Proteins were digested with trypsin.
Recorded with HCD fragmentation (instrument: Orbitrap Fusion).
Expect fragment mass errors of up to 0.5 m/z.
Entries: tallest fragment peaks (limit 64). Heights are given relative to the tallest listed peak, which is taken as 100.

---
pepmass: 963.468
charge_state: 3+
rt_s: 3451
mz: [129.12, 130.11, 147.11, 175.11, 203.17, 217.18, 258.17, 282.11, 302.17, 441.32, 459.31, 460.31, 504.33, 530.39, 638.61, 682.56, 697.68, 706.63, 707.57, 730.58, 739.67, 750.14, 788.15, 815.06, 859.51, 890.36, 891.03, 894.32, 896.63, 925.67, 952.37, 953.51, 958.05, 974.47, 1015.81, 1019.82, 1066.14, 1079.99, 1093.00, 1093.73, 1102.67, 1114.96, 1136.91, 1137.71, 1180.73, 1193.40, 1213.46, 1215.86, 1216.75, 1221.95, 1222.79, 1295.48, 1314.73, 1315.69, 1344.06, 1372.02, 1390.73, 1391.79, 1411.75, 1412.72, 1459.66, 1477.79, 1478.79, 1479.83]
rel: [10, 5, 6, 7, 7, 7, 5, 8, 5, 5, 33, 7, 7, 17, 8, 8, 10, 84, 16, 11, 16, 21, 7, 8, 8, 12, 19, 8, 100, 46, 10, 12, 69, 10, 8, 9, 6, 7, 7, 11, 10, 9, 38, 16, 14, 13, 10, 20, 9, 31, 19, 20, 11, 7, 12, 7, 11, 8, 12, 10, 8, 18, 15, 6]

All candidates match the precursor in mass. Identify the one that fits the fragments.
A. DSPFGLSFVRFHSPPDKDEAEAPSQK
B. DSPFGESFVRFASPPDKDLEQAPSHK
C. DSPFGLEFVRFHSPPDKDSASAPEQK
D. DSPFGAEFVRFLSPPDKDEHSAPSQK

Answer: A
How many b and y ions does each candidate match? 30 for A, 9 for B, 12 for C and 14 for D.

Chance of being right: 0.99
Marked peaks: y1 (147.11); y4 (459.31); y5 (530.39); y8 (859.51); y9 (974.47); y10 (1102.67); y12 (1314.73); y13 (1411.75); y13^2 (706.63); y14^2 (750.14); y18^2 (1019.82); y19^2 (1093.00); y20^2 (1136.91); y21^2 (1193.40); y22^2 (1221.95); y22^3 (815.06); y23^2 (1295.48); y24^2 (1344.06); b2 (203.17); b5 (504.33); b12 (1390.73); b13 (1477.79); b13^2 (739.67); b14^2 (788.15); b16^2 (894.32); b17^2 (958.05); b18^2 (1015.81); b19^2 (1079.99); b22^2 (1215.86); b25^2 (1372.02); y2-17 (258.17); y4-18 (441.32); b3-18 (282.11); a2 (175.11); y1-18 or y2-18^2 (129.12); y7 or b13-18^2 (730.58); y4 isotope (460.31); y12 isotope (1315.69); b12 isotope (1391.79); y13 isotope (1412.72); b13 isotope (1478.79)